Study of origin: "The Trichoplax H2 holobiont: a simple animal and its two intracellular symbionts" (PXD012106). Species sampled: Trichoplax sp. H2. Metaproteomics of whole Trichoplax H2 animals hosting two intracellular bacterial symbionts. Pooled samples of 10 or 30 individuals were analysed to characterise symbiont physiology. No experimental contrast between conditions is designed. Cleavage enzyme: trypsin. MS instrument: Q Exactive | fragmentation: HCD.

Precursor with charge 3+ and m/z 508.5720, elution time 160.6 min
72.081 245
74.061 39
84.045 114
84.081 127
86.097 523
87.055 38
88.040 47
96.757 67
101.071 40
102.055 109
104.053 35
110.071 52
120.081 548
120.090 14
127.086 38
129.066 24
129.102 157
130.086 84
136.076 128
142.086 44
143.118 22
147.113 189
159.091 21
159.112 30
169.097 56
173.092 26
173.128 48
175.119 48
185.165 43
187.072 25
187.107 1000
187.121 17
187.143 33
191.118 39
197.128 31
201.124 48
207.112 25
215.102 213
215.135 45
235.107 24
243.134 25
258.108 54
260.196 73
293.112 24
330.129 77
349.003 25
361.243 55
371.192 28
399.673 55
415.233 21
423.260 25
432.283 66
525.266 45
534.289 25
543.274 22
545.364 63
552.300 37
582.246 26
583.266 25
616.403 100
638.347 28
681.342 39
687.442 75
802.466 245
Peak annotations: 147.113 is y1+ +K, 74.061 is y1++, 260.196 is y2+ +L, 423.260 is y3+ +Y, 552.300 is y4+ +E, 681.342 is y5+ +E, 582.246 is b5+, 129.102 is y1-H2O+, 130.086 is y1-NH3+, 534.289 is y4-H2O+, 201.124 is a2+, 84.045 is imm E-H2O, 84.081 is imm K-NH3, 86.097 is imm L/I, 87.055 is imm N, 88.040 is imm D, 102.055 is imm E, 110.071 is imm H, 120.081 is imm F, 136.076 is imm Y
Leading candidate: LDHSENFEEYLK
Match confidence: confident
Could also be: none
Mass error: +0.1 ppm | Explained intensity: 42% | Source protein: Cytosolic fatty-acid binding proteins domain-containing protein (TRIADDRAFT_64165, B3S4H2) | Location: 16-27 | Measured neutral mass: 1522.694 Da